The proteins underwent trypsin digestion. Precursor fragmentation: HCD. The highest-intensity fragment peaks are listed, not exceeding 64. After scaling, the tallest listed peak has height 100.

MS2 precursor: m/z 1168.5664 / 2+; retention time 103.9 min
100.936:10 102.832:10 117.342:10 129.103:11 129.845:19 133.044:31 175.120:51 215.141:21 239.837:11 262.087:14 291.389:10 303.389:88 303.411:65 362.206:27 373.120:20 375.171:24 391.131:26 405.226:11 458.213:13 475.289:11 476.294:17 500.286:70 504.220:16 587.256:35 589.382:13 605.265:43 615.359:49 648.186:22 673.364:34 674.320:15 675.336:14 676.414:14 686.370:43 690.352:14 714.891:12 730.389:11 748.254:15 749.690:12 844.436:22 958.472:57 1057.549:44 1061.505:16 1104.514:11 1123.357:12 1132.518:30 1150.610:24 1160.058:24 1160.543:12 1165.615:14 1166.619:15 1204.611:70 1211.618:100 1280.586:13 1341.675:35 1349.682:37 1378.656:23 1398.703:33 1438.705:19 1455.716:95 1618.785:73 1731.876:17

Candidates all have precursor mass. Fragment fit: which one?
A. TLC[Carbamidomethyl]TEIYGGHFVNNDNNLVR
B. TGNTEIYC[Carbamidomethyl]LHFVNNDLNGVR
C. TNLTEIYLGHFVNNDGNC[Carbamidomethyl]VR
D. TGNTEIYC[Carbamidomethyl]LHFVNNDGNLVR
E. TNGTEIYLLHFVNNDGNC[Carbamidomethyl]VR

TLC[Carbamidomethyl]TEIYGGHFVNNDNNLVR, option A. b and y ions with a match: 18 for A, 2 for B, 1 for C, 2 for D and 1 for E.

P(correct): 0.99
Ion assignments: 133.04: immonium C(cam), 175.12: y1, 215.14: b2, 262.09: internal-C[Carbamidomethyl]T, 373.12: internal-C[Carbamidomethyl]TE-H2O, 375.17: b3, 391.13: internal-C[Carbamidomethyl]TE, 458.21: b4-H2O, 504.22: internal-LC[Carbamidomethyl]TE, 587.26: b5-H2O, 605.27: b5, 615.36: y5, 730.39: y6, 844.44: y7, 958.47: y8, 1057.55: y9, 1061.51: y18^2, 1132.52: b10, 1160.06: p-NH3^2, 1204.61: y10, 1341.68: y11, 1378.66: b12, 1398.70: y12, 1438.71: y13-NH3, 1455.72: y13, 1618.79: y14, 1731.88: y15